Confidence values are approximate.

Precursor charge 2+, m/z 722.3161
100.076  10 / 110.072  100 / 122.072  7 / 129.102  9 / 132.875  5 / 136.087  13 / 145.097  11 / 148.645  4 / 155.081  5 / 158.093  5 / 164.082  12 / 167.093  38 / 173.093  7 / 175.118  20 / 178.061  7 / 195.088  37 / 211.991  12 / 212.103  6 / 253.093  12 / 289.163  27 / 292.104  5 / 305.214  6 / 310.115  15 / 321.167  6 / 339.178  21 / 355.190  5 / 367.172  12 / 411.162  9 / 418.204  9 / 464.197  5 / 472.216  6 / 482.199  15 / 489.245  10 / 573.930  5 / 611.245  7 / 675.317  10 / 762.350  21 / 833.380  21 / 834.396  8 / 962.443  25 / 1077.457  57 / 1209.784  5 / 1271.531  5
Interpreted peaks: 175.118 y(1)+ +R, 289.163 y(2)+ +N, 418.204 y(3)+ +E, 489.245 y(4)+ +A, 675.317 y(5)+ +W, 762.350 y(6)+ +S, 833.380 y(7)+ +A, 962.443 y(8)+ +E, 1077.457 y(9)+ +D, 1271.531 y(11)+ +GH, 173.093 b(2)+ +AT, 367.172 b(4)+ +GH, 482.199 b(5)+ +D, 611.245 b(6)+ +E, 158.093 y(1)-NH3+, 472.216 y(4)-NH3+, 155.081 b(2)-H2O+, 212.103 b(3)-H2O+, 464.197 b(5)-H2O+, 145.097 a(2)+, 339.178 a(4)+, 167.093 internal GH-CO, 195.088 internal GH, 253.093 internal HD, 310.115 internal GHD, 411.162 internal TGHD, 110.072 immonium H
First choice: ATGHDEASWAENR
Match confidence: high
Mods: none
Calculated monoisotopic mass: 1442.6175 Da
Precursor mass error: +0.1 ppm
Cleavages seen: 10 of 12
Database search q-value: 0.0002
Source protein: Peptidoglycan-associated lipoprotein (opcL, Q0K7W6)
Location: 150-162
Protein's organism: Cupriavidus necator
Observed mass: 1442.618 Da

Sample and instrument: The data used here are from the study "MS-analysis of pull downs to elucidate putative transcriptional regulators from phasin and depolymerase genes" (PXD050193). The sample derives from Cupriavidus necator H16. Conditions of this sample: strain: Re2058/pCB113 (derived from H16); material: promoter pull-down eluate from crude protein extract; medium: mineral salts medium with canola oil and urea; treatment: promoter DNA pull-down. Digested with trypsin. The instrument used was Q Exactive HF. Multiply charged fragments may be listed at their singly charged m/z, since the data were charge-deconvoluted.